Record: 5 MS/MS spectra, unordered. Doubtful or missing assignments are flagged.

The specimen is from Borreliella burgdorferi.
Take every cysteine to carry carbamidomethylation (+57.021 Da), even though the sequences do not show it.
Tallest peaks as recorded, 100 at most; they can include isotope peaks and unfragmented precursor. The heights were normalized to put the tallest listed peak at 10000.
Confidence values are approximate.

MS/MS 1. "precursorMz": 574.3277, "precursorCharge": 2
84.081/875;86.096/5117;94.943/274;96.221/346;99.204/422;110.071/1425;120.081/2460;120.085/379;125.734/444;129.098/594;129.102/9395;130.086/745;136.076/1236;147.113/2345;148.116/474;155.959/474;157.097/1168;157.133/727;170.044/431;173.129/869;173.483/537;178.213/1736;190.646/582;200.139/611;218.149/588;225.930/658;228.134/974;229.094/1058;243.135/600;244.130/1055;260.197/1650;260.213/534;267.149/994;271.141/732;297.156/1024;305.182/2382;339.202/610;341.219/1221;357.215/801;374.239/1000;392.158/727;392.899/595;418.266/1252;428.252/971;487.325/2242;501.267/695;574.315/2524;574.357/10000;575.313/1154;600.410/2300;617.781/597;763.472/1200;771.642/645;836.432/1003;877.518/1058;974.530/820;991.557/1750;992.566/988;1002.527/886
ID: [Acetyl]-INNYIINLK as its M+1 isotope
How sure: 0.90
Competing matches: n/a
Modifications: acetylation on the N-terminus; Matched intensity: 44%; Precursor neutral mass: 1146.641 Da (M+1 peak)
Fragment assignments:
ion	m/z
y1	147.113
y2	260.197
y3	374.239
y4	487.325
y5	600.410
y6	763.472
y7	877.518
y8	991.557
y1-H2O	129.102
y1-NH3	130.086
y3-NH3	357.215
y8-NH3	974.530
int. IIN	341.219
int. NNY	392.158
imm(K-NH3)	84.081
imm(L/I)	86.096
imm(Y)	136.076
y1 isotope	148.116
y8 isotope	992.566

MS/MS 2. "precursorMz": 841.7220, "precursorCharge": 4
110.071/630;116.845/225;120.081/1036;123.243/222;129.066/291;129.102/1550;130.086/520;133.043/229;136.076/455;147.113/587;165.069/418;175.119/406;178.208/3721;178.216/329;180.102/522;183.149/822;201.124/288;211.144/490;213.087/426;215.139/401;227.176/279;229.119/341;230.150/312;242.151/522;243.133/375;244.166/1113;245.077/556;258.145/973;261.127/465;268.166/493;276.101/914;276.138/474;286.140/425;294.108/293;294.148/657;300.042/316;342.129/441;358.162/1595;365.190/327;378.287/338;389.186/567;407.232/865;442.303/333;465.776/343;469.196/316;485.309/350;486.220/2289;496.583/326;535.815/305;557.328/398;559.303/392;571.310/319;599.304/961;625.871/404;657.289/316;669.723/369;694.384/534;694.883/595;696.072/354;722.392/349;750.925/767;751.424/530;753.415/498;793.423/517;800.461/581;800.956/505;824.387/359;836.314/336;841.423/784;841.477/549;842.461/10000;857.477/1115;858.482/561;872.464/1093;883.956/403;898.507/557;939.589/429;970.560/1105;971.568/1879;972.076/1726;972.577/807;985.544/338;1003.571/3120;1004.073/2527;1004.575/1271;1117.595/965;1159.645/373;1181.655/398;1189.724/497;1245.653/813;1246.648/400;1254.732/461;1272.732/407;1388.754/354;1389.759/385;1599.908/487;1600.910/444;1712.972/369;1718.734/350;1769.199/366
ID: unassigned
Precursor neutral mass: 3362.859 Da

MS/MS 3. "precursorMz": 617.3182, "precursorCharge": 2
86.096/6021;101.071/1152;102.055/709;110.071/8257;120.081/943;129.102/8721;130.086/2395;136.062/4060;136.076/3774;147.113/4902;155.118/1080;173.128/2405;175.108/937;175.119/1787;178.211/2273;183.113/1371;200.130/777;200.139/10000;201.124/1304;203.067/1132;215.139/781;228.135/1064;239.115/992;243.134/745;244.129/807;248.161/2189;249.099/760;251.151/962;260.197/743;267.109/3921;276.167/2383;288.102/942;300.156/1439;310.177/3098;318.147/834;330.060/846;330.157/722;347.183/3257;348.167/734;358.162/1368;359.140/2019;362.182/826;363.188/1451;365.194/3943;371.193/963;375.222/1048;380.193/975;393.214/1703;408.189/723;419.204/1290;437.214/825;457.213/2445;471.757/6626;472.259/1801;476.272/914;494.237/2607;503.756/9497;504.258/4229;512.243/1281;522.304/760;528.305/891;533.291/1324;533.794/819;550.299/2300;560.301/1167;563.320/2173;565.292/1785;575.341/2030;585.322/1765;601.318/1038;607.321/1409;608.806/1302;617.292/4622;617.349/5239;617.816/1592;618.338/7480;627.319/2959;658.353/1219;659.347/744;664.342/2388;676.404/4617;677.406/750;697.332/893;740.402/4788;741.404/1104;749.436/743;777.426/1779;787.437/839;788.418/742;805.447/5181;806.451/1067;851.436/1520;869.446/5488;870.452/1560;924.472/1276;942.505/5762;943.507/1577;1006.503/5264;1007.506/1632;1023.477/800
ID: NIHELGIM[Oxidation]YK
How sure: 0.99
Competing matches: n/a
Modifications: oxidation on M8; Precursor error: -0.4 ppm; Matched intensity: 68%; Precursor neutral mass: 1232.622 Da
Fragment assignments:
ion	m/z
y1	147.113
y2	310.177
y3	457.213
y5	627.319
y6	740.402
y7	869.446
y8	1006.503
y8++	503.756
y9++	560.301
b2	228.135
b3	365.194
b4	494.237
b5	607.321
b6	664.342
b7	777.426
y1-H2O	129.102
y1-NH3	130.086
y3-CH4SO	393.214
y5-CH4SO	563.320
y6-CH4SO	676.404
y7-CH4SO	805.447
y7-H2O	851.436
y8-CH4SO	942.505
y8-CH4SO++	471.757
y9-CH4SO++	528.305
b3-H2O	347.183
b3-NH3	348.167
a2	200.139
a7	749.436
prec-CH4SO++	585.322
prec-NH3++	608.806
int. EL-CO	215.139
int. HE-CO	239.115
int. EL	243.134
int. HE-H2O	249.099
int. IH	251.151
int. HE	267.109
int. ELG	300.156
int. GIM[Oxidation]	318.147
int. IHE-H2O	362.182
int. IHE	380.193
int. HELG	437.214
imm(L/I)	86.096
imm(E)	102.055
imm(H)	110.071
imm(Y)	136.076
y8-CH4SO++ isotope	472.259
y8++ isotope	504.258
y6-CH4SO isotope	677.406
y6 isotope	741.404
y7-CH4SO isotope	806.451
y7 isotope	870.452
y8-CH4SO isotope	943.507
y8 isotope	1007.506

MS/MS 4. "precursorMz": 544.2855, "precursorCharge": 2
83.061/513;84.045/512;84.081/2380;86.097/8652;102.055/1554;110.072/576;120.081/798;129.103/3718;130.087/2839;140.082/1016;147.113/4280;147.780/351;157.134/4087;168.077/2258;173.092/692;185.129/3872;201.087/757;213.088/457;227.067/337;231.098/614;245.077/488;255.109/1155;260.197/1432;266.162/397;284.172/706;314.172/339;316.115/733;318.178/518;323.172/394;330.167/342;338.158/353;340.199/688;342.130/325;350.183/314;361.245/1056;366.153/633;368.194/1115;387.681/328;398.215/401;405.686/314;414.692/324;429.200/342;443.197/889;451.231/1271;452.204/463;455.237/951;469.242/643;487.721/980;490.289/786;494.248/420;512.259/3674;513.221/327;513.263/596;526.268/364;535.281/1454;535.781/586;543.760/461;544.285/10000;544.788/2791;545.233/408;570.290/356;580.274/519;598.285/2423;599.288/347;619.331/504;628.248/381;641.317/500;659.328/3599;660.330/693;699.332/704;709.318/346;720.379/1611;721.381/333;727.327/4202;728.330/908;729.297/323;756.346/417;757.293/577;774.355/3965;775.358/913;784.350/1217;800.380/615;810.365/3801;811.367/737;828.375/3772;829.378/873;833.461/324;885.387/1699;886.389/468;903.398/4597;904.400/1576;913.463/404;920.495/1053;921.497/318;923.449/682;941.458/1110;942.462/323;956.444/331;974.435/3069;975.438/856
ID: LSIN[Deamidated]RY[Phospho]LK
How sure: 0.90
Competing matches: n/a
Modifications: deamidation on N4 and phosphorylation on Y6; Precursor error: +8.3 ppm; Matched intensity: 47%; Precursor neutral mass: 1086.556 Da
Fragment assignments:
ion	m/z
y1	147.113
y2	260.197
y4	659.328
y4++	330.167
y5	774.355
y5++	387.681
b6	828.375
b6++	414.692
b7	941.458
y1-H2O	129.103
y1-NH3	130.087
y4-H2O	641.317
b6-H2O	810.365
b6-H2O++	405.686
b7-H2O	923.449
a6	800.380
a7	913.463
prec-H2O++	535.281
prec++	544.285
int. RY[Phospho]L	513.221
int. IN[Deamidated]RY[Phospho]	628.248
imm(K-NH3)	84.081
imm(L/I)	86.097
prec-H2O++ isotope	535.781
prec++ isotope	544.788
y4 isotope	660.330
y5 isotope	775.358
b6-H2O isotope	811.367
b6 isotope	829.378
b7 isotope	942.462

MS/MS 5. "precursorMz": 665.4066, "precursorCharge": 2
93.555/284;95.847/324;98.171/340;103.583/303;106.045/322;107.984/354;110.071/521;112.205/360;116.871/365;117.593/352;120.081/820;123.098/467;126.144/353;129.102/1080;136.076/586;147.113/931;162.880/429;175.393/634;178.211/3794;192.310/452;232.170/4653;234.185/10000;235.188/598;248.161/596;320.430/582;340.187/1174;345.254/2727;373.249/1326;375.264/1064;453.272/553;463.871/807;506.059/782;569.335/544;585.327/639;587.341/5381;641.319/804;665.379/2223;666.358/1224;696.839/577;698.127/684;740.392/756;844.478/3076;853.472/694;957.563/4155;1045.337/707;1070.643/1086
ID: unassigned
Precursor neutral mass: 1328.799 Da